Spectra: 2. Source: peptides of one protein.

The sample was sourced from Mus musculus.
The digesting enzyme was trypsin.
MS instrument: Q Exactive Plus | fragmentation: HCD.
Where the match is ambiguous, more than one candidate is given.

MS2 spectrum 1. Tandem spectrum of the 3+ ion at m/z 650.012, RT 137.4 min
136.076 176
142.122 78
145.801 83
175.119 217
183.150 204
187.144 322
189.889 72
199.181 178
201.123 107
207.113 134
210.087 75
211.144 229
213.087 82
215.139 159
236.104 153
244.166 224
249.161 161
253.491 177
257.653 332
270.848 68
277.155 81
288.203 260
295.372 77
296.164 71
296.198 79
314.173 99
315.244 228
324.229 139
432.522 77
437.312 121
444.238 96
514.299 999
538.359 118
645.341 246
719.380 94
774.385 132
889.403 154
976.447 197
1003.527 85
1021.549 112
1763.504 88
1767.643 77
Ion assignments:
175.119	y1
288.203	y2
514.299	y4
257.653	y4++
645.341	y5
774.385	y6
889.403	y7
976.447	y8
215.139	b2
538.359	b5
314.173	y5-H2O++
187.144	a2
183.150	internal-PL-CO
201.123	internal-LS
211.144	internal-PL
324.229	internal-PLL
437.312	internal-PLLL
Rank 1: LTPLLLSSFSDEMPEIR - 99%

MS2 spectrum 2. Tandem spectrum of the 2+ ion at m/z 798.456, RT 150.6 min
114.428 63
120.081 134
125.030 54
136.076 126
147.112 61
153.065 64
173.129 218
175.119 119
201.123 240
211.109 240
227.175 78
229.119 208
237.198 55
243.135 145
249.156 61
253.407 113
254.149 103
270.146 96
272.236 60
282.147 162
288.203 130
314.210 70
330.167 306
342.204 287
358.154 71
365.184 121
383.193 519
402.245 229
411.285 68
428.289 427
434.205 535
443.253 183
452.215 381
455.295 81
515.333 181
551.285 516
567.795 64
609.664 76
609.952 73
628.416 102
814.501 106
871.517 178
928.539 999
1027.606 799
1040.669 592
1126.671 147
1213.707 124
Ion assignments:
175.119	y1
288.203	y2
402.245	y3
515.333	y4
628.416	y5
814.501	y6
871.517	y7
928.539	y8
1027.606	y9
1126.671	y10
1213.707	y11
282.147	b3
383.193	b4
365.184	b4-H2O
452.215	b5-H2O
551.285	b6-H2O
254.149	a3
173.129	internal-VT-CO
201.123	internal-VT
227.175	internal-LL
Rank 1: [Gln->pyro-Glu]-QAVTSVVGGWLLNLR - 98%

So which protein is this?
Dynein axonemal assembly factor 5 (Dnaaf5, B9EJR8).

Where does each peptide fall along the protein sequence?
QAVTSVVGGWLLNLR (261-275), LTPLLLSSFSDEMPEIR (284-300).

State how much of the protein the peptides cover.
Coverage 4% (32/853 residues).